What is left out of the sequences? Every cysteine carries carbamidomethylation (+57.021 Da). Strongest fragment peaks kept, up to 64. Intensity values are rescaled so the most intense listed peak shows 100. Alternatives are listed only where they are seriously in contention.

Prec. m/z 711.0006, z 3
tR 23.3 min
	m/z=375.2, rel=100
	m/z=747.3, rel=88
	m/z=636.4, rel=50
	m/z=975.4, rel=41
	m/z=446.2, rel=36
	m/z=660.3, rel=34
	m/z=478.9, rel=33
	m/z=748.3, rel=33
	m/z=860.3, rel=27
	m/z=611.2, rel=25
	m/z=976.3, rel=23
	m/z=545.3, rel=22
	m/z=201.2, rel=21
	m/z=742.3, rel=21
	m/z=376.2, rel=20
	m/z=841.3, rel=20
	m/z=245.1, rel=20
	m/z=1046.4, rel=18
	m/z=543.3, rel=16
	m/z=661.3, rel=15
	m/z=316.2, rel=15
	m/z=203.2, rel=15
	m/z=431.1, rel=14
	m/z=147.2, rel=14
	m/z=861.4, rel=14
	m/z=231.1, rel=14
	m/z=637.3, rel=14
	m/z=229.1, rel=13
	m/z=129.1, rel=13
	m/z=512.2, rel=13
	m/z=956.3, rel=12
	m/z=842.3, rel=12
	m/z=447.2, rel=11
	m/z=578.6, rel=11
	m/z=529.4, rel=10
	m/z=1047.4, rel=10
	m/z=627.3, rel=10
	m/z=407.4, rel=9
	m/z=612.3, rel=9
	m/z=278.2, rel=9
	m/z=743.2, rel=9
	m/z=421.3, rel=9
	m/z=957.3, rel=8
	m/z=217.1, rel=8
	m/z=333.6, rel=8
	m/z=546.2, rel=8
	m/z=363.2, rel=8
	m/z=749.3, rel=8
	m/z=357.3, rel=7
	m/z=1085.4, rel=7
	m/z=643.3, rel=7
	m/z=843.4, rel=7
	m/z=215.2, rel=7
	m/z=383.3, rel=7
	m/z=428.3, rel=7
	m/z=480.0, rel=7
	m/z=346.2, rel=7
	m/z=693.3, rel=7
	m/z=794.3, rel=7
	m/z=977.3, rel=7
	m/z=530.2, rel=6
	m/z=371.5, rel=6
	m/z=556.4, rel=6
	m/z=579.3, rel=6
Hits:
1. DKHMVMVDEADLSDVAPMK (confidence 0.99)
Monoisotopic mass: 2129.9795 Da; Mass error: +0.2 ppm; Intensity explained: 76%; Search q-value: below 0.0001; Protein match: Integrator complex subunit 6 (IntS6, Q9W485); Residues: 640-658; Neutral mass: 2129.980 Da; Stretches of unproven order: D1-M4
Interpreted peaks:
	m/z=375.2, rel=100, id=y3
	m/z=747.3, rel=88, id=y7
	m/z=636.4, rel=50, id=b11^2
	m/z=975.4, rel=41, id=y9
	m/z=446.2, rel=36, id=y4
	m/z=660.3, rel=34, id=y6
	m/z=478.9, rel=33, id=b8^2
	m/z=748.3, rel=33, id=y7 iso1
	m/z=860.3, rel=27, id=y8
	m/z=611.2, rel=25, id=b5
	m/z=976.3, rel=23, id=y9 iso1
	m/z=545.3, rel=22, id=y5
	m/z=201.2, rel=21, id=unassigned
	m/z=742.3, rel=21, id=b6
	m/z=376.2, rel=20, id=y3 iso1
	m/z=841.3, rel=20, id=b7
	m/z=245.1, rel=20, id=unassigned
	m/z=1046.4, rel=18, id=y10
	m/z=543.3, rel=16, id=b9^2
	m/z=661.3, rel=15, id=y6 iso1
	m/z=316.2, rel=15, id=unassigned
	m/z=203.2, rel=15, id=unassigned
	m/z=431.1, rel=14, id=unassigned
	m/z=147.2, rel=14, id=y1
	m/z=861.4, rel=14, id=y8 iso1
	m/z=231.1, rel=14, id=unassigned
	m/z=637.3, rel=14, id=unassigned
	m/z=229.1, rel=13, id=unassigned
	m/z=129.1, rel=13, id=y1-18
	m/z=512.2, rel=13, id=b4
	m/z=956.3, rel=12, id=b8
	m/z=842.3, rel=12, id=b7 iso1
	m/z=447.2, rel=11, id=y4 iso1
	m/z=578.6, rel=11, id=b10^2
	m/z=529.4, rel=10, id=unassigned
	m/z=1047.4, rel=10, id=y10 iso1
	m/z=627.3, rel=10, id=b11-18^2
	m/z=407.4, rel=9, id=unassigned
	m/z=612.3, rel=9, id=b5 iso1
	m/z=278.2, rel=9, id=y2
	m/z=743.2, rel=9, id=b6 iso1
	m/z=421.3, rel=9, id=b7^2
	m/z=957.3, rel=8, id=b8 iso1
	m/z=217.1, rel=8, id=unassigned
	m/z=333.6, rel=8, id=unassigned
	m/z=546.2, rel=8, id=y5 iso1
	m/z=363.2, rel=8, id=unassigned
	m/z=749.3, rel=8, id=unassigned
	m/z=357.3, rel=7, id=unassigned
	m/z=1085.4, rel=7, id=b9
	m/z=643.3, rel=7, id=y6-17
	m/z=843.4, rel=7, id=unassigned
	m/z=215.2, rel=7, id=unassigned
	m/z=383.3, rel=7, id=unassigned
	m/z=428.3, rel=7, id=y4-18
	m/z=480.0, rel=7, id=unassigned
	m/z=346.2, rel=7, id=unassigned
	m/z=693.3, rel=7, id=unassigned
	m/z=794.3, rel=7, id=unassigned
	m/z=977.3, rel=7, id=unassigned
	m/z=530.2, rel=6, id=unassigned
	m/z=371.5, rel=6, id=unassigned
	m/z=556.4, rel=6, id=unassigned
	m/z=579.3, rel=6, id=unassigned

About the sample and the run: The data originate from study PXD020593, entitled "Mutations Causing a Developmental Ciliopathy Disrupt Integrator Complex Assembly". Organisms in this study: Drosophila melanogaster and Homo sapiens. Sample conditions: strain: S2. The protein sample was treated with trypsin for digestion. Instrument | Orbitrap Fusion. MS2 resolution: low (0.5 m/z tolerance).